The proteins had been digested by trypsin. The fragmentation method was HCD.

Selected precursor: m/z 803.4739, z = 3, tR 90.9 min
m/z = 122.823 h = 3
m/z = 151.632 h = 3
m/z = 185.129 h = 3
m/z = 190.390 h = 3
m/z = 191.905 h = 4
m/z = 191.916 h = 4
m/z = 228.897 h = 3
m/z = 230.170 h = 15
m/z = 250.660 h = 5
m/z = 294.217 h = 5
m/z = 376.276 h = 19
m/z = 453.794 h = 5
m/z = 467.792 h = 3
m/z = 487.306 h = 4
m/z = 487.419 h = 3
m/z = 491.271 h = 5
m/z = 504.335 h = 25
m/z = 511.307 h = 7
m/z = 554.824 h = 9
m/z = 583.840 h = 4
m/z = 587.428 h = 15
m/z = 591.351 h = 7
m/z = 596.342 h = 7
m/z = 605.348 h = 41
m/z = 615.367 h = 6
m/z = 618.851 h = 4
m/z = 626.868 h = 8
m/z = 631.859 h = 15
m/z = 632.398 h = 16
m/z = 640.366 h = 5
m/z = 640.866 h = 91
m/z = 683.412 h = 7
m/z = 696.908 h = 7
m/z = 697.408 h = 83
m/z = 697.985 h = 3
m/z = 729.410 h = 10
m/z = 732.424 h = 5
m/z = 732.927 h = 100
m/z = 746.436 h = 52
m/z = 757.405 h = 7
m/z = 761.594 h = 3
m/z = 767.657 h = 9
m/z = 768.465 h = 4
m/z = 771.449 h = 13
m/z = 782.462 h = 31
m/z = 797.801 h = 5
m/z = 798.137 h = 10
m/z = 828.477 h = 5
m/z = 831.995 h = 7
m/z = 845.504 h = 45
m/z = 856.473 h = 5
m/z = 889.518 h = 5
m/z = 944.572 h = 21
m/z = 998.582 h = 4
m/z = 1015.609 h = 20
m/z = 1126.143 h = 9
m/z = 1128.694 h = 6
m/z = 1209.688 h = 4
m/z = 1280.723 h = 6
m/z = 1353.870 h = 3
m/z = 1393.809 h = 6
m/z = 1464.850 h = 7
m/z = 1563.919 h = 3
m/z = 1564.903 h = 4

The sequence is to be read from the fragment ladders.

Precursor at m/z 803.4739 and 3+, hence neutral mass 2407.400 Da.

The y series is read from the C-terminus and starts from water plus a proton (19.018):
y1 376.276: +357.258 = K(+229.16)
y2 504.335: +128.059 = Q
y3 632.398: +128.063 = Q
y4 746.436: +114.038 = N
y5 845.504: +99.068 = V
y6 944.572: +99.068 = V
y7 1015.609: +71.037 = A
y8 1128.694: +113.085 = L/I
Final y -> MH+: 1279.71 = a gap of unknown composition

The b-ion series, read from the N-terminus, with a start of 1.007 (one proton):
b1 587.428: +586.421 = K(+229.16) with the terminal +229.16
b(n) 1209.688: +622.260 = a gap of unknown composition
b(n) 1280.723: +71.035 = A
b(n) 1393.809: +113.086 = L/I
b(n) 1464.850: +71.041 = A
b(n) 1563.919: +99.069 = V

Partial sequence: [+229.1629]-K[+229.1629][622.260 Da]ALAVVNQQK[+229.1629]. Leu and Ile weigh the same, so both are written L.

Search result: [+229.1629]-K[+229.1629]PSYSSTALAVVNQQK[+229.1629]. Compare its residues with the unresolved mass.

PSYSST accounts for the 622.260 gap (calc. 622.260).
Whole peptide: calculated 2407.404 Da, measured 2407.400.

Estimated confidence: very high, 99%
Labelled peaks:
- 185.129: internal AL
- 230.170: cleaved tag
- 294.217: b1^2+
- 376.276: y1
- 467.792: b4^2+
- 487.306: y2-NH3
- 504.335: y2
- 511.307: b5^2+
- 554.824: b6^2+
- 587.428: b1
- 596.342: b7-H2O^2+
- 605.348: b7^2+
- 615.367: y3-NH3
- 631.859: b8-H2O^2+
- 632.398: y3
- 640.866: b8^2+
- 697.408: b9^2+
- 729.410: y4-NH3
- 732.927: b10^2+
- 746.436: y4
- 782.462: b11^2+
- 797.801: precursor-NH3^3+
- 798.137: precursor-NH3^3+ isotope
- 828.477: y5-NH3
- 831.995: b12^2+
- 845.504: y5
- 944.572: y6
- 998.582: y7-NH3
- 1015.609: y7
- 1128.694: y8
- 1209.688: b7
- 1280.723: b8
- 1393.809: b9
- 1464.850: b10
- 1563.919: b11